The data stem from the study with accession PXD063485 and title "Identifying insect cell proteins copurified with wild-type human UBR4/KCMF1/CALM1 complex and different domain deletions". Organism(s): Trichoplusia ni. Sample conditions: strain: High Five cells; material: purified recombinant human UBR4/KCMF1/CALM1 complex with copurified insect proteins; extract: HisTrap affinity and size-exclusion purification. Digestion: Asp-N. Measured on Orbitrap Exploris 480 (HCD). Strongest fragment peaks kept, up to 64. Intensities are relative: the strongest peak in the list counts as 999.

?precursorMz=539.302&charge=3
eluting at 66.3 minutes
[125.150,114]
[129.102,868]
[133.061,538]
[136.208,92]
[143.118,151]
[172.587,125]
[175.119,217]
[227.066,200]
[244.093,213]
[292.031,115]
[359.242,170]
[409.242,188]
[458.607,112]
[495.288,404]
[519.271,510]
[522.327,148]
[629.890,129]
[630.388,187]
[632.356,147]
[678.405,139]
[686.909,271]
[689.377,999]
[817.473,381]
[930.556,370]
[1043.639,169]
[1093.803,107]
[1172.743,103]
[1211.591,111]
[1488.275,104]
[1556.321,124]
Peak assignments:
175.119	y1+
227.066	b2-NH3+
244.093	b2+
359.242	y3+
409.242	y7++
519.271	y4+
522.327	y9++
629.890	y11++
630.388	y11++ iso1
632.356	y5+
686.909	y12++
689.377	y6+
817.473	y7+
930.556	y8+
1043.639	y9+
Match: DQNSKILKGLC(+57.02)ALR (99%)
PTMs: carbamidomethylation on C11
Chemical formula: C68H122N22O21S
Matched intensity: 57%
Bonds covered: 10 of 13